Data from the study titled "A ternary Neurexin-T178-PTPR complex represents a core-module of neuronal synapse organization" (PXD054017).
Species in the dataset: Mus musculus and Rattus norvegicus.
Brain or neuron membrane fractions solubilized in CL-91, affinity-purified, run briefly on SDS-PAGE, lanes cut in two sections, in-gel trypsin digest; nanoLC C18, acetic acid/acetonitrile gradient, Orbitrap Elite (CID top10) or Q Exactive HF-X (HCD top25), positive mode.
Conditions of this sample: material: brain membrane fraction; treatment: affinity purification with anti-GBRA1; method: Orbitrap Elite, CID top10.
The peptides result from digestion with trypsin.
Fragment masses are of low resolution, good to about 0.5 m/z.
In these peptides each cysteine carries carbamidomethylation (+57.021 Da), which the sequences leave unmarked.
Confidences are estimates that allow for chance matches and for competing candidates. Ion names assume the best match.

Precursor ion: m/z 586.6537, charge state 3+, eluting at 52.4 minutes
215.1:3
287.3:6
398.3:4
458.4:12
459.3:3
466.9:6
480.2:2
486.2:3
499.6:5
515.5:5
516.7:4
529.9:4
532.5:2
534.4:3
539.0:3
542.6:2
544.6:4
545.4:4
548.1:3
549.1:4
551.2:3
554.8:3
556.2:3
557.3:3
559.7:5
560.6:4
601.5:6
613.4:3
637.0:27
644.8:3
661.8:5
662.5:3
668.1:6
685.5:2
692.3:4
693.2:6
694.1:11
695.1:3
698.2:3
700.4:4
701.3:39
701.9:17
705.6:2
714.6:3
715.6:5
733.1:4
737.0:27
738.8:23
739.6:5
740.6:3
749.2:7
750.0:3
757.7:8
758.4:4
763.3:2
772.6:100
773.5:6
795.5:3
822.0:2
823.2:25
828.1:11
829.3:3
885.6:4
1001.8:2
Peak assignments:
m/z 772.6: y13^2
m/z 701.3: y11^2
m/z 737.0: y12^2
m/z 637.0: y10^2
m/z 823.2: y14^2
m/z 466.9: y7^2
m/z 601.5: y9^2
m/z 795.5: y6
m/z 215.1: b2
m/z 486.2: b5
Hits: {"ITAAEALK[Formyl]HPWISHR": "85%", "something unlisted": "15%"}
PTMs: formylation on K8
Matched intensity: 48%
Residues whose order the peaks leave open: L7-K8, P10-R15